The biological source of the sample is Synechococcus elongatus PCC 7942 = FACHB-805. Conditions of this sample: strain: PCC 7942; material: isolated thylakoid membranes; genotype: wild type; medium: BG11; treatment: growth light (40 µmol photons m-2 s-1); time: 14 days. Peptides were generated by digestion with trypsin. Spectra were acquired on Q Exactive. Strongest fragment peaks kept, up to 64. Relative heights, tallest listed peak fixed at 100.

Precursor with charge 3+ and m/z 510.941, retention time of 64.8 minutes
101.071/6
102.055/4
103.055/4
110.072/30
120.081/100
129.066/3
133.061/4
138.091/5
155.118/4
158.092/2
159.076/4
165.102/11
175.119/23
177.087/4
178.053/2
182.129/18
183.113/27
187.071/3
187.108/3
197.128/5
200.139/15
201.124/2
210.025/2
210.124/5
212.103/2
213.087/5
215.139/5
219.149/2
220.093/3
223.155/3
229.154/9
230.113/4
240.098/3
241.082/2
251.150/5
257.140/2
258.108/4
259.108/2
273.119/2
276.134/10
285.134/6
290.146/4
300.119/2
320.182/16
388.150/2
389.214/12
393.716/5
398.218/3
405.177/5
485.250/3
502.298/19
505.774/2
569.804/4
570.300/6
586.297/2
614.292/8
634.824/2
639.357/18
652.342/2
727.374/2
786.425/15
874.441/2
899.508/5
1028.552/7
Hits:
1) QVFQEIFHLVDR, probability 99%
Calculated monoisotopic mass: 1529.7991 Da
Share of listed intensity explained: 72%
Bond coverage: 9 of 11
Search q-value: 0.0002
Neutral mass: 1529.801 Da
Residues the ladder does not order: Q1-V2, F3-Q4
Peaks accounted for:
  101.071 a1
  102.055 imm. E
  110.072 imm. H
  120.081 imm. F
  158.092 y1-NH3
  175.119 y1
  200.139 a2
  210.124 b2-H2O
  223.155 int. HL-CO
  230.113 int. QE-CO
  240.098 int. QE-H2O
  251.150 int. HL
  257.140 int. FH-CO
  258.108 int. QE
  273.119 y2-NH3
  276.134 int. FQ
  285.134 int. FH
  290.146 y2
  320.182 y5^2+
  389.214 y3
  393.716 y6^2+
  398.218 int. IFH
  405.177 int. FQE
  485.250 b4-H2O
  502.298 y4
  505.774 y8-H2O^2+
  569.804 y9-H2O^2+
  570.300 y9-NH3^2+
  614.292 b5-H2O
  639.357 y5
  652.342 y10^2+
  727.374 b6-H2O
  786.425 y6
  874.441 b7-H2O
  899.508 y7
  1028.552 y8